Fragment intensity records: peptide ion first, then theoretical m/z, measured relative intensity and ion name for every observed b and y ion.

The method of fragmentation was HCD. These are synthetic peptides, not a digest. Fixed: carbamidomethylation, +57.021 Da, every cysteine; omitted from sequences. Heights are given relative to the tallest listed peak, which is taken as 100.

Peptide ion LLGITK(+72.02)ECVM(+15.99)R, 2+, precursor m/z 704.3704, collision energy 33
175.119 19 y1
227.175 67 b2
284.197 100 b3
322.154 11 y2
397.281 2 b4
421.223 7 y3
498.329 2 b5
591.286 1 y9^2
1181.565 12 y9

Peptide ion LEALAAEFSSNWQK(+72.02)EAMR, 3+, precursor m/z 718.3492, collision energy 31
175.119 100 y1
189.102 15 y3^2
243.134 99 b2
306.159 29 y2
314.171 79 b3
353.681 7 y5^2
377.197 57 y3
498.292 52 b5
506.239 84 y4
569.329 5 b6
611.288 4 y9^2
698.372 22 b7
706.355 86 y5
834.414 51 y6
1020.478 30 y17^2
1020.493 30 y7
1133.547 7 b11
1221.568 8 y9
1308.600 9 y10
1726.785 6 y14

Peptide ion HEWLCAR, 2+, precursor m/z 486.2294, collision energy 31
175.119 27 y1
246.156 5 y2
260.139 1 y4^2
267.109 64 b2
353.179 1 y5^2
406.187 12 y3
453.188 6 b3
519.271 24 y4
566.272 3 b4
705.350 100 y5
726.303 1 b5
834.393 74 y6